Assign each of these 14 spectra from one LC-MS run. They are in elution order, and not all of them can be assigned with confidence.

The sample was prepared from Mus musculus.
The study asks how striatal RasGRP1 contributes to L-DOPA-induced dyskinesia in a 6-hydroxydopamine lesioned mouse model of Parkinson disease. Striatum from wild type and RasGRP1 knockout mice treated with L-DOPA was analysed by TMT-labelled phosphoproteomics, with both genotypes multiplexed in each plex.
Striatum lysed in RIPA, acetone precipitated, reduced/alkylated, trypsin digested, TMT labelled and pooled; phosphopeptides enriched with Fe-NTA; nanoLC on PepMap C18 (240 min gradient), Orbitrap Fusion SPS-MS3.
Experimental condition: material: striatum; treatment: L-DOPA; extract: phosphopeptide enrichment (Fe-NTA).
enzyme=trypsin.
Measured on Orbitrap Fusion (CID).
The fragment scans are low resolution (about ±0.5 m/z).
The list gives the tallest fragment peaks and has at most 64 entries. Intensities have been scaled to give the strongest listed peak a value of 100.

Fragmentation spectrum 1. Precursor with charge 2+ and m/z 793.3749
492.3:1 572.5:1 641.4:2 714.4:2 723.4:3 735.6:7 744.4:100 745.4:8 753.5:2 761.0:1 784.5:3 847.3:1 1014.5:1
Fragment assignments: 492.3 y4 | 641.4 b4-H3PO4 | 744.4 prec-H3PO4 2+ | 784.5 prec-H2O 2+
Peptide: (+229.16)-SVRS(+79.97)PEESTER
Estimated probability: 90%
Alternative assignments: none close
Mods: a TMT 6/10/11-plex tag on the N-terminus and phosphorylation on S4
Cleavages seen: 1 of 10
Protein match: Nuclear receptor coactivator 7 (Ncoa7, Q6DFV7)
Residues the ladder does not order: S1-E7, S8-R11

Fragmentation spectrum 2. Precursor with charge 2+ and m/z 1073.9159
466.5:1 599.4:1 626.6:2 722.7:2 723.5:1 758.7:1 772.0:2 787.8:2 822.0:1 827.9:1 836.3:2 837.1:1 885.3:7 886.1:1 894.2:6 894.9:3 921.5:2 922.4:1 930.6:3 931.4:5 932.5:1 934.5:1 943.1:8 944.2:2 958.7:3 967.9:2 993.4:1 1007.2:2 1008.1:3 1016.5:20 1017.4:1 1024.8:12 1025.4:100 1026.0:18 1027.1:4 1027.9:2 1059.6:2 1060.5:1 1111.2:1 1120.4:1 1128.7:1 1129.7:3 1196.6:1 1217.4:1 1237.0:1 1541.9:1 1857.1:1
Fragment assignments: 930.6 b9 | 1059.6 b10 | 943.1 b17 2+ | 1128.7 b11-H3PO4 | 722.7 b14-H3PO4 2+ | 894.2 b17-H3PO4 2+ | 958.7 b18-H3PO4 2+ | 1025.4 prec-H3PO4 2+ | 1060.5 b10 M+1
Peptide: (+229.16)-RGGGSGGGDES(+79.97)EGEEVDED
Estimated probability: 90%
Alternative assignments: none close
Mods: a TMT 6/10/11-plex tag on the N-terminus and phosphorylation on S11
Cleavages seen: 3 of 18
Protein match: Transcriptional regulator protein Pur-beta (Purb, O35295)
Residues the ladder does not order: R1-D9, S11-D17, E18-D19

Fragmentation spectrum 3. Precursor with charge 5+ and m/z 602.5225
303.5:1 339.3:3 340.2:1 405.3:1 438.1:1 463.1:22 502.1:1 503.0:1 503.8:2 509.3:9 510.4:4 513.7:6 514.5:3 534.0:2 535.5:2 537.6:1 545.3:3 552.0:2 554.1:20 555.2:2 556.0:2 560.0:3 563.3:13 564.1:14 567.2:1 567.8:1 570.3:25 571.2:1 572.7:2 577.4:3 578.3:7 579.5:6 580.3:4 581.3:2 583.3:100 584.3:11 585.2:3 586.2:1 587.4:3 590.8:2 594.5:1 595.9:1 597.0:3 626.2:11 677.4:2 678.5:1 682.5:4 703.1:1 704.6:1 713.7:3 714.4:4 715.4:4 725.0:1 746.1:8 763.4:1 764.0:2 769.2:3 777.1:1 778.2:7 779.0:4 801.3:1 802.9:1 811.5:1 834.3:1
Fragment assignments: 463.1 y10 3+ | 509.3 b3 | 583.3 prec-H3PO4 5+ | 510.4 b3 M+1
Peptide: (+229.16)-HAAPAPSAK(+229.16)S(+79.97)S(+79.97)PSK(+229.16)HQPPPIR
Estimated probability: 40%
Alternative assignments: (+229.16)-HAAPAPS(+79.97)AK(+229.16)SS(+79.97)PSK(+229.16)HQPPPIR (20%); (+229.16)-HAAPAPSAK(+229.16)SS(+79.97)PS(+79.97)K(+229.16)HQPPPIR (15%); (+229.16)-HAAPAPSAK(+229.16)S(+79.97)SPS(+79.97)K(+229.16)HQPPPIR (5%)
The fragments leave the site open.

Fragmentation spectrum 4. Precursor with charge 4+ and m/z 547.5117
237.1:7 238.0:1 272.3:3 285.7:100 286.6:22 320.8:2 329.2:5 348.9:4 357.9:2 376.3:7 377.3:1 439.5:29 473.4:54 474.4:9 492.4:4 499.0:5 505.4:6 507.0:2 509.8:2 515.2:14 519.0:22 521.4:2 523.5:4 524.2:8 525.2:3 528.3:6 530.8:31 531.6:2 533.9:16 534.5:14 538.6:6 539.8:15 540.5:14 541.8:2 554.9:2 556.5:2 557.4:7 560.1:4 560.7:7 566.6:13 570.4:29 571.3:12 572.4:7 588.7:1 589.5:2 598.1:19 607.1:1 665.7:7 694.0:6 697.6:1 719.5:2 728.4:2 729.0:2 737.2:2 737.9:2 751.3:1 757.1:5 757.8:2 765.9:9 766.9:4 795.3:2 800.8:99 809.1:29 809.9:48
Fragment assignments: 376.3 y1 | 570.4 y3 | 285.7 y3 2+ | 694.0 b11 2+ | 598.1 y11-H2O 2+ | 439.5 b6-H3PO4 2+ | 473.4 y2 or b2 | 809.1 b15-H3PO4 2+ or y15-H3PO4 2+ | 377.3 y1 M+1 | 571.3 y3 M+1
Peptide: (+229.16)-SRS(+79.97)PGT(+79.97)PAGEGSGSPPK(+229.16)
Estimated probability: 50%
Alternative assignments: (+229.16)-SRSPGTPAGEGS(+79.97)GS(+79.97)PPK(+229.16) (35%); (+229.16)-S(+79.97)RSPGT(+79.97)PAGEGSGSPPK(+229.16) (5%)
The fragments leave the site open.
Protein match: Alpha-adducin (Add1, Q9QYC0)

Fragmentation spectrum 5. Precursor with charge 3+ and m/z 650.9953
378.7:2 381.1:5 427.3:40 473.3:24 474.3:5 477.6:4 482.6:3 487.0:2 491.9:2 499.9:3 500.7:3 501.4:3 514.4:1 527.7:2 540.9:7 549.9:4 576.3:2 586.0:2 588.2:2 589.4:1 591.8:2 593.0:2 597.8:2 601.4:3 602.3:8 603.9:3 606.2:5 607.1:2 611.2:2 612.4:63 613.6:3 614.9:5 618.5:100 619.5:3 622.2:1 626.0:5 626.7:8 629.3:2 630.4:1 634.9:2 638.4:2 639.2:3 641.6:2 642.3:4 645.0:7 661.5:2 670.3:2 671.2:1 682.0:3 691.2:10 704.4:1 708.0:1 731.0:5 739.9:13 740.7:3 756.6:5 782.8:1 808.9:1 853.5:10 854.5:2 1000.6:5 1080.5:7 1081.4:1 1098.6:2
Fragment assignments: 473.3 y2 | 756.6 y5 | 853.5 y6 | 427.3 y6 2+ | 612.4 b3 | 739.9 b11 2+ | 1000.6 b7-H3PO4 | 691.2 b11-H3PO4 2+ | 618.5 prec-H3PO4 3+ | 474.3 y2 M+1 | 854.5 y6 M+1
Peptide: (+229.16)-SQS(+79.97)FTHTPPADPK(+229.16)
Estimated probability: 60%
Alternative assignments: (+229.16)-S(+79.97)QSFTHTPPADPK(+229.16) (30%); (+229.16)-SQSFT(+79.97)HTPPADPK(+229.16) (10%)
The fragments leave the site open.
Protein match: Centrosomal protein of 170 kDa protein B (Cep170b, Q80U49)

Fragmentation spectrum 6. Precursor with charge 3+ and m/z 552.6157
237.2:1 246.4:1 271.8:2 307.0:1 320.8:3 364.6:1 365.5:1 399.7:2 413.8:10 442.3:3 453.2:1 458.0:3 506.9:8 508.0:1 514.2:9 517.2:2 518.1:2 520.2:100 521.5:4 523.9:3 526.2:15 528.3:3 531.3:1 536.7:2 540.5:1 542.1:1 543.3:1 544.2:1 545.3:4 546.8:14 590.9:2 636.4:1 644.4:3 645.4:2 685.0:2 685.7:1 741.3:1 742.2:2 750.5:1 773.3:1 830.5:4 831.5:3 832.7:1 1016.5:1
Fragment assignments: 545.3 y5 | 644.4 y6 | 830.5 y8 | 320.8 b3 2+ | 413.8 b5 2+ | 442.3 b6 2+ | 506.9 b7 2+ | 528.3 y5-NH3 | 271.8 b3-H3PO4 2+ | 458.0 b7-H3PO4 2+ | 590.9 b9-H2O 2+ | 520.2 prec-H3PO4 3+ | 546.8 prec-H2O 3+
Peptide: (+229.16)-SRS(+79.97)GEGEVSGLLR
Estimated probability: 85%
Alternative assignments: (+229.16)-S(+79.97)RSGEGEVSGLLR (10%)
The fragments leave the site open.
Mods: a TMT 6/10/11-plex tag on the N-terminus and phosphorylation on S3
Cleavages seen: 5 of 12
Protein match: Transcription intermediary factor 1-beta (Trim28, Q62318)
Residues the ladder does not order: S1-S3, G4-E5, S9-R13

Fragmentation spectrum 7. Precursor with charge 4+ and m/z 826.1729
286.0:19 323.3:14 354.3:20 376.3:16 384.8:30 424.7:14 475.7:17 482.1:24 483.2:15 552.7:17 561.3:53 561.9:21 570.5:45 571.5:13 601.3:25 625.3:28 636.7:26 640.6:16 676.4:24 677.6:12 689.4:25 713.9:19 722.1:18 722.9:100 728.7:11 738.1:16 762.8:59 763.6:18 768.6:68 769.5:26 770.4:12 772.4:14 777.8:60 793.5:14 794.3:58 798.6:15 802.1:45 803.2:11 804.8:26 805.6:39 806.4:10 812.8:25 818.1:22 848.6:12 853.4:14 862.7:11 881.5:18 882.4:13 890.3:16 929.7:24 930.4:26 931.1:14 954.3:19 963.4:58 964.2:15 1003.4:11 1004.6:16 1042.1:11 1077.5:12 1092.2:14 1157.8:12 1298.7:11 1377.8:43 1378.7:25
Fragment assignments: 376.3 y1 | 570.5 y3 | 286.0 y3 2+ | 768.6 y5 | 384.8 y5 2+ | 963.4 y15 2+ | 601.3 b5 | 1377.8 b11 | 930.4 b15 2+ | 798.6 b7-H3PO4 | 929.7 b16-H3PO4 2+ | 1042.1 b18-H3PO4 2+ | 561.3 y8 2+ or b9 2+ | 571.5 y3 M+1 | 769.5 y5 M+1 | 1378.7 b11 M+1
Peptide: (+229.16)-GSGVAQS(+79.97)PQQQPQQQPPQPQQPTPPK(+229.16)
Estimated probability: 85%
Alternative assignments: none close
Mods: a TMT 6/10/11-plex tag on the N-terminus, phosphorylation on S7 and a TMT 6/10/11-plex tag on K26
Cleavages seen: 6 of 25
Protein match: Phosphofurin acidic cluster sorting protein 1 (Pacs1, Q8K212)
Residues the ladder does not order: G1-A5, Q6-Q11, P12-Q15, P16-Q21, P22-T23

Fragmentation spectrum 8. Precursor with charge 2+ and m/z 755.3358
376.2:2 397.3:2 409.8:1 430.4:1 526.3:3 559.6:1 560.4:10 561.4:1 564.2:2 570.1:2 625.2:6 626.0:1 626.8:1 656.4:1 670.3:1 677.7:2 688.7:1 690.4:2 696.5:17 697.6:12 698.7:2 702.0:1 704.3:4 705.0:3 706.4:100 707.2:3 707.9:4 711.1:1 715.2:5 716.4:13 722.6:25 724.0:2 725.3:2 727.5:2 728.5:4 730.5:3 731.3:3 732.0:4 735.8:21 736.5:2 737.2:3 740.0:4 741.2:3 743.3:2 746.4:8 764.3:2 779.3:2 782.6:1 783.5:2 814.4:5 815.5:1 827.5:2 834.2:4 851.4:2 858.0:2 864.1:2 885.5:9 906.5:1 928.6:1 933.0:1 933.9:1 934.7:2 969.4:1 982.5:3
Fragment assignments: 764.3 y8 | 851.4 y9 | 982.5 y10 | 526.3 y11-H3PO4 2+ | 706.4 prec-H3PO4 2+
Peptide: (+229.16)-MS(+79.97)MSSISSGSAR
Estimated probability: 99%
Alternative assignments: none close
Mods: a TMT 6/10/11-plex tag on the N-terminus and phosphorylation on S2
Cleavages seen: 3 of 11
Protein match: Serine/threonine-protein kinase 32C (Stk32c, Q8QZV4)
Residues the ladder does not order: M1-S2, S5-R12

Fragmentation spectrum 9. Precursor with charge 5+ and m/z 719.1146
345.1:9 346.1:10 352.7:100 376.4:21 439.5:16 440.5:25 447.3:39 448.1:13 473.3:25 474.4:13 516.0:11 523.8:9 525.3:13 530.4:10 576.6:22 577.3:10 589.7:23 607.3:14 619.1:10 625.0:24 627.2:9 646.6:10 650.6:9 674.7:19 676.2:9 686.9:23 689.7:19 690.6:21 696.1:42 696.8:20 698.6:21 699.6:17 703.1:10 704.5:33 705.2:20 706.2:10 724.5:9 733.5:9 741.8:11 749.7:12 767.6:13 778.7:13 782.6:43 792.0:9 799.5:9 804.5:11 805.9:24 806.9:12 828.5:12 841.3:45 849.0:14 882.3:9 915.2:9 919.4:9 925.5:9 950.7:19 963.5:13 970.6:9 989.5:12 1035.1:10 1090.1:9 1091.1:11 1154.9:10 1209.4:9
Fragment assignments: 376.4 y1 | 447.3 y2 | 607.3 y3 | 704.5 y4 | 352.7 y4 2+ | 625.0 y9 2+ | 989.5 b8 | 841.3 b13 2+
Peptide: (+229.16)-EGTQASEGYFS(+79.97)QSQEEEFAQSEEPC(+57.02)AK(+229.16)
Estimated probability: 40%
Alternative assignments: (+229.16)-EGTQASEGYFSQS(+79.97)QEEEFAQSEEPC(+57.02)AK(+229.16) (20%); (+229.16)-EGTQASEGY(+79.97)FSQSQEEEFAQSEEPC(+57.02)AK(+229.16) (15%); (+229.16)-EGTQAS(+79.97)EGYFSQSQEEEFAQSEEPC(+57.02)AK(+229.16) (5%)
The fragments leave the site open.

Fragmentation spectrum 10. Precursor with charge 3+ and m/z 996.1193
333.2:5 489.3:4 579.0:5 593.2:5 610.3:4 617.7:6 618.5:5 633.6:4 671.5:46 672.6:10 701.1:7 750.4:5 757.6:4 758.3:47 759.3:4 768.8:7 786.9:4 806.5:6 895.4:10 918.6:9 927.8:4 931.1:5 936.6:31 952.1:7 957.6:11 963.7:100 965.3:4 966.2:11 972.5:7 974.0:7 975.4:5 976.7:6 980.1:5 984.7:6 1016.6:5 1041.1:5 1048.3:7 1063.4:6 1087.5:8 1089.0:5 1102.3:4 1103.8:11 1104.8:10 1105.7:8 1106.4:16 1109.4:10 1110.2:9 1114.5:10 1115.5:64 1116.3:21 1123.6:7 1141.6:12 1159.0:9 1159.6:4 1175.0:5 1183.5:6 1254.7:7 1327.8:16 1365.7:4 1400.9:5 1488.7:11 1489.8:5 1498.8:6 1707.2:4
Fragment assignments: 333.2 y3 | 671.5 y6 | 758.3 y7 | 1254.7 y11 | 806.5 y14 2+ | 936.6 y16 2+ | 610.3 b4 | 1115.5 b9 | 1488.7 b12 | 1159.0 b19 2+ | 1327.8 b22 2+ | 972.5 y9-H2O | 579.0 y11-H3PO4 2+ | 701.1 y13-H3PO4 2+ | 757.6 y14-H3PO4 2+ | 1109.4 b19-H3PO4 2+ | 1106.4 b18-H2O 2+ or b18-NH3 2+ | 963.7 prec-H3PO4 3+ | 672.6 y6 M+1 | 759.3 y7 M+1 | 1116.3 b9 M+1 | 1489.8 b12 M+1
Peptide: (+229.16)-GPPEGSETMPYIDES(+79.97)PTMSPQLSAR
Estimated probability: 85%
Alternative assignments: none close
Mods: a TMT 6/10/11-plex tag on the N-terminus and phosphorylation on S15
Cleavages seen: 8 of 24
Protein match: Active breakpoint cluster region-related protein (Abr, Q5SSL4)
Residues the ladder does not order: G1-E4, G5-M9, P10-Y11, D13-E14, S15-M18, P20-L22, S23-R25

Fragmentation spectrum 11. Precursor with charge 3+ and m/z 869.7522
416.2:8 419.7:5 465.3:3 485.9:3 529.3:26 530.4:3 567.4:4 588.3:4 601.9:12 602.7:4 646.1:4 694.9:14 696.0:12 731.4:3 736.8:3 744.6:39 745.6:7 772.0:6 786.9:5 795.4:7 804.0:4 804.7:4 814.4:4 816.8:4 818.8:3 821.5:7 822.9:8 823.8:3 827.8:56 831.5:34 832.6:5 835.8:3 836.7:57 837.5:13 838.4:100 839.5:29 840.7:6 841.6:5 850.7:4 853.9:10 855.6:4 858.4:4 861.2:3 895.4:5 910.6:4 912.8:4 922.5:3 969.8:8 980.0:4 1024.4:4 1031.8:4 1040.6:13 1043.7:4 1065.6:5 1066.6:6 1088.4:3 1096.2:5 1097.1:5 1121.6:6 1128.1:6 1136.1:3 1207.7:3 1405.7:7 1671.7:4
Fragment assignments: 416.2 y4 | 529.3 y5 | 838.4 y8 | 419.7 y8 2+ | 1405.7 y12 | 772.0 y13 2+ | 895.4 b7 | 1065.6 b9 | 694.9 b11 2+ | 744.6 b12 2+ | 1121.6 y11-H3PO4 | 1096.2 b19-H3PO4 2+ | 601.9 b10 2+ or y11-NH3 2+ | 530.4 y5 M+1 | 839.5 y8 M+1
Peptide: (+229.16)-SFGSGTELGHWVTT(+79.97)PPDIPGSR
Estimated probability: 85%
Alternative assignments: (+229.16)-SFGSGTELGHWVT(+79.97)TPPDIPGSR (10%)
The fragments leave the site open.
Mods: a TMT 6/10/11-plex tag on the N-terminus and phosphorylation on T14
Cleavages seen: 8 of 21
Protein match: Mitochondrial outer membrane protein SLC25A46 (Slc25a46, Q9CQS4)
Residues the ladder does not order: S1-E7, L8-G9, T13-T14, P15-D17, P19-R22

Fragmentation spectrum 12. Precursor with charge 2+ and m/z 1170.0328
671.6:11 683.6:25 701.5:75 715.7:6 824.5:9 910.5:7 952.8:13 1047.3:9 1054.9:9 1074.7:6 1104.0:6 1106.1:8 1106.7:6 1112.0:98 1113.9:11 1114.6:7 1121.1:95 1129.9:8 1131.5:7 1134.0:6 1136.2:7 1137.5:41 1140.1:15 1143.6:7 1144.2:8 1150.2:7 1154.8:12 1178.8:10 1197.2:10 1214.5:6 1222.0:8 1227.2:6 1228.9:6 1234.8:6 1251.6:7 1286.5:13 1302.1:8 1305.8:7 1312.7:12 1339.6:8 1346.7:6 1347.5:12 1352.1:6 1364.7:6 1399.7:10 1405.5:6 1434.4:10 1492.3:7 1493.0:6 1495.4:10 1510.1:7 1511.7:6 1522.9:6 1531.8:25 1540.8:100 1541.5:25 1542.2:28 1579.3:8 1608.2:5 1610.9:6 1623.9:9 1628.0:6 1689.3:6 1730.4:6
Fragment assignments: 1346.7 y11 | 1540.8 y13 | 701.5 b5-H3PO4 | 1339.6 a11 | 1121.1 prec-H3PO4 2+
Peptide: (+229.16)-DLSSS(+79.97)PPGPYGQEMYVFR
Estimated probability: 50%
Alternative assignments: (+229.16)-DLSS(+79.97)SPPGPYGQEMYVFR (20%); (+229.16)-DLS(+79.97)SSPPGPYGQEMYVFR (15%)
The fragments leave the site open.
Protein match: 5'-AMP-activated protein kinase subunit beta-2 (Prkab2, Q6PAM0)

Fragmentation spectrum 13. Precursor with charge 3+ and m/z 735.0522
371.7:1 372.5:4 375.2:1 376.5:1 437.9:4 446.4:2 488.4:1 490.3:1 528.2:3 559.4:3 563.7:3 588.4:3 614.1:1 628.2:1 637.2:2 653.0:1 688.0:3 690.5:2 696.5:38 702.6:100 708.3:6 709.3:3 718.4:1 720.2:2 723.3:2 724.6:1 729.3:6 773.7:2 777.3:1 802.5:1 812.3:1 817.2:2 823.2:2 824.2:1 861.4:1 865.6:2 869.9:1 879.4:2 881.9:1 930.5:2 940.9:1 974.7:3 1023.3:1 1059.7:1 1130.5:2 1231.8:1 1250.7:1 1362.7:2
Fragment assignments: 559.4 y5 | 372.5 b3-H3PO4 2+ | 437.9 b4-H3PO4 2+ | 588.4 b7-H3PO4 2+ | 702.6 prec-H3PO4 3+ | 729.3 prec-H2O 3+
Peptide: (+229.16)-SK(+229.16)S(+79.97)MTAELEELASIR
Estimated probability: 55%
Alternative assignments: (+229.16)-S(+79.97)K(+229.16)SMTAELEELASIR (45%)
The fragments leave the site open.
Protein match: SH3 and multiple ankyrin repeat domains protein 3 (Shank3, Q4ACU6)

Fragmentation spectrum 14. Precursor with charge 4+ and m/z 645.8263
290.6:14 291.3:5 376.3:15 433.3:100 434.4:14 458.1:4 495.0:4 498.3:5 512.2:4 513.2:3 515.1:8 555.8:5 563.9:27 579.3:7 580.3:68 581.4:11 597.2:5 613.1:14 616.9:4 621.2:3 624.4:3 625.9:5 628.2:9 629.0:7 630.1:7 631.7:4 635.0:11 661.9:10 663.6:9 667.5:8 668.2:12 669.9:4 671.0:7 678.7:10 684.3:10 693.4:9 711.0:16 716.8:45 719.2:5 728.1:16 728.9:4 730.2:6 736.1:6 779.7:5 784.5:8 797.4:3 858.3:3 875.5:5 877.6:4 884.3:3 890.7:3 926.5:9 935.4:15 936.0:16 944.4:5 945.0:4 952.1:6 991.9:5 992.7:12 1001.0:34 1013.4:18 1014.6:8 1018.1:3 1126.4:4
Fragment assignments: 376.3 y1 | 433.3 y2 | 580.3 y3 | 290.6 y3 2+ | 693.4 y4 | 555.8 y9 2+ | 613.1 y10 2+ | 663.6 y11 2+ | 728.1 y12 2+ | 784.5 y13 2+ | 797.4 b5 | 884.3 b6 | 1013.4 b7 | 563.9 b8 2+ | 678.7 b10 2+ | 1001.0 b17 2+ | 935.4 b16-H2O 2+ | 952.1 b17-H3PO4 2+ | 434.4 y2 M+1 | 581.4 y3 M+1 | 1014.6 b7 M+1
Peptide: (+229.16)-ATLS(+79.97)DSEIETNSATSAIFGK(+229.16)
Estimated probability: 60%
Alternative assignments: (+229.16)-AT(+79.97)LSDSEIETNSATSAIFGK(+229.16) (20%); (+229.16)-ATLSDS(+79.97)EIETNSATSAIFGK(+229.16) (15%)
The fragments leave the site open.
Protein match: MAP kinase-activating death domain protein (Madd, Q80U28)